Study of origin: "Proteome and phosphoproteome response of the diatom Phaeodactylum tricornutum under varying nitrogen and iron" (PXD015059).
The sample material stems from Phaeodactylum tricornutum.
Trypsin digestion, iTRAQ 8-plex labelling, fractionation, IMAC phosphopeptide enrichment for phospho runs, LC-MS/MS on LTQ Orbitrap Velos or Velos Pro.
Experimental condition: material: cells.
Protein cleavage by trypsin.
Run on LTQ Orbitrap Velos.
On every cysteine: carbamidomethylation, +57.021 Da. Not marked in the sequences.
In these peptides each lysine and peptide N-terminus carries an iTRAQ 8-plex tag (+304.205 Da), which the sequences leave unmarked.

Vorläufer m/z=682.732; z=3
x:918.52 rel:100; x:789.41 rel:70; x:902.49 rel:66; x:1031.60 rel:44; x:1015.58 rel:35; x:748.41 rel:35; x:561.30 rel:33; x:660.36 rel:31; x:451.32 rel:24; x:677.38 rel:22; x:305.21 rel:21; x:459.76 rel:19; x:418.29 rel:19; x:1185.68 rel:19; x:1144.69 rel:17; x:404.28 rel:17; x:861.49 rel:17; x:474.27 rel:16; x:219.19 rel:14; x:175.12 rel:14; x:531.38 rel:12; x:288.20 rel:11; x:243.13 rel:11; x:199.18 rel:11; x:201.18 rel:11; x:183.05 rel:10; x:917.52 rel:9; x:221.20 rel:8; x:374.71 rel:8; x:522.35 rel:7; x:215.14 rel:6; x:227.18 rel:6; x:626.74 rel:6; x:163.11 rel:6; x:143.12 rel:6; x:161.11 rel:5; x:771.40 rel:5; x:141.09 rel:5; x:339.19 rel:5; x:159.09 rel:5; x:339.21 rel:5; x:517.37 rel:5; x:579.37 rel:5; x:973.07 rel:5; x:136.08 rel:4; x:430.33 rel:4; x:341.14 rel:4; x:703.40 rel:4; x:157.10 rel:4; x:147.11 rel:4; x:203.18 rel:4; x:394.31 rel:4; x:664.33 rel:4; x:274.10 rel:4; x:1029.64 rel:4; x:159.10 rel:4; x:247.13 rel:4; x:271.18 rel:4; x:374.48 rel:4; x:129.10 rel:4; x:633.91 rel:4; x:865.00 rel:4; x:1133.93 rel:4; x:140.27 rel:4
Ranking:
#1 VSADALGILIEVSGELR | 99%
Modifications: only the fixed ones; Theoretical neutral mass: 2045.1675 Da; Share of listed intensity explained: 67%; Bond coverage: 13 of 16; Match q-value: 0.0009; Source protein: Uncharacterized protein (PHATRDRAFT_49892, B7GC78); Observed mass: 2045.174 Da
Assigned peaks:
mz,ion
175.12,y1
288.20,y2
474.27,y4
561.30,y5
660.36,y6
789.41,y7
902.49,y8
1015.58,y9
1185.68,y11
404.28,b1
677.38,b4
748.41,b5
861.49,b6
918.52,b7
1031.60,b8
1144.69,b9
271.18,y2-NH3
771.40,y7-H2O
199.18,int. IL-CO
215.14,int. IE-CO
227.18,int. IL
243.13,int. IE
274.10,int. SAD